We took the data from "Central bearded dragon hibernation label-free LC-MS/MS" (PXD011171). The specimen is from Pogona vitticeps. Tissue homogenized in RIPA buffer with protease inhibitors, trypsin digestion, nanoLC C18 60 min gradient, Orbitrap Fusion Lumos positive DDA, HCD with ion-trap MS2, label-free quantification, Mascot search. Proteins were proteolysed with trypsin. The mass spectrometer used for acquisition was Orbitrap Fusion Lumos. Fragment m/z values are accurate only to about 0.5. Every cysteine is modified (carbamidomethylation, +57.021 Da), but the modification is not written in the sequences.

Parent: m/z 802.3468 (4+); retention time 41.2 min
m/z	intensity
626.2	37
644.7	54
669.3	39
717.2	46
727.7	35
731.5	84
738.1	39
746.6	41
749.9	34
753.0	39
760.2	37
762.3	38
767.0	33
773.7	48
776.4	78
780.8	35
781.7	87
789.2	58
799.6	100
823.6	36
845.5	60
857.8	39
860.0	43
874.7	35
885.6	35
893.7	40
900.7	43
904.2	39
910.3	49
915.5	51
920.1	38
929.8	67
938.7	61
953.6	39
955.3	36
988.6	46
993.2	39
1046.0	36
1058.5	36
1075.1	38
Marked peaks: {"910.3": "y14^2+", "938.7": "y15^2+ +G", "1075.1": "y18^2+ +GSE", "1058.5": "b8", "845.5": "y13^2+ or b21^3+"}
Top candidate: ACLTHCWEGSEGEEVSCPQCRENVRR, probability 0.90
Elemental formula: C127H200N44O46S4; Calculated monoisotopic mass: 3205.3546 Da; Precursor error: +1.1 ppm; Matched intensity: 13%; Cleavages seen: 3 of 25; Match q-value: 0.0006; Order not fixed by the main ion series: A1-E8, G9-E11, E13-R26